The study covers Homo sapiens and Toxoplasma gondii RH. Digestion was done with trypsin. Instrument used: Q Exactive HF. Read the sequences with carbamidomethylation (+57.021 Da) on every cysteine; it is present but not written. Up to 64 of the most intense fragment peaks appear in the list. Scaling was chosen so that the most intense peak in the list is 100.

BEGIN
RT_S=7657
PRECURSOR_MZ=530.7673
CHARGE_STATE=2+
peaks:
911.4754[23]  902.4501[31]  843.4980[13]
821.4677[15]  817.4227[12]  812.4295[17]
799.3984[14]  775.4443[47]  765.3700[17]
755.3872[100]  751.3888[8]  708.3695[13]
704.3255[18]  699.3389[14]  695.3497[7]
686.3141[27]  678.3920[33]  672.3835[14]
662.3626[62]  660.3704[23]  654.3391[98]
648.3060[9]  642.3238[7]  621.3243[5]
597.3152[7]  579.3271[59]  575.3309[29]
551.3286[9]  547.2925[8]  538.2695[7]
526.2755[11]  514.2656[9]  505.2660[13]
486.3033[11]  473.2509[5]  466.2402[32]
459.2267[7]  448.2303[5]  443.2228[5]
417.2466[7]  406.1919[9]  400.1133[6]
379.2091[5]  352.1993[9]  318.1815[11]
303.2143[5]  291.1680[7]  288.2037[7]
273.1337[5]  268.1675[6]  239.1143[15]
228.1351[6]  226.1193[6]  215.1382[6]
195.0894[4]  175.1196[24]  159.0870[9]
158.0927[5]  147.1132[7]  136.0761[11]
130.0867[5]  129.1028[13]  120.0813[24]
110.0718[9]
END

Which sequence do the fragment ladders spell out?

Given a precursor m/z of 530.7673 and a charge of 2+, the neutral mass equals 1059.520 Da.

Beginning at water plus a proton (19.018), read the y ions from the C-terminus:
y1 175.1196: +156.1018 = R
y3 379.2091: +204.0895 = tentatively F + G, order unknown
y4 526.2755: +147.0664 = F
y5 597.3152: +71.0397 = A
y6 654.3391: +57.0239 = G
y7 755.3872: +101.0481 = T
y8 902.4501: +147.0629 = F
From the last y ion to the whole peptide (MH+): 158.08 = tentatively A + S, or G + T, order unknown

These singly charged ions give only part of the sequence: [gap 158.08]FTGAF[gap 204.0895]R.

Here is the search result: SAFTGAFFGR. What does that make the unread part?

158.08 Da is SA, whose residues add up to 158.069.
204.0895 Da is FG, whose residues add up to 204.090.
The whole peptide comes to 1059.514 Da, against 1059.520 measured.

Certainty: 99%
Assigned peaks:
* 120.0813 = immonium F
* 158.0927 = y1-NH3
* 175.1196 = y1
* 379.2091 = y3
* 443.2228 = y8-NH3^2
* 526.2755 = y4
* 597.3152 = y5
* 654.3391 = y6
* 755.3872 = y7
* 902.4501 = y8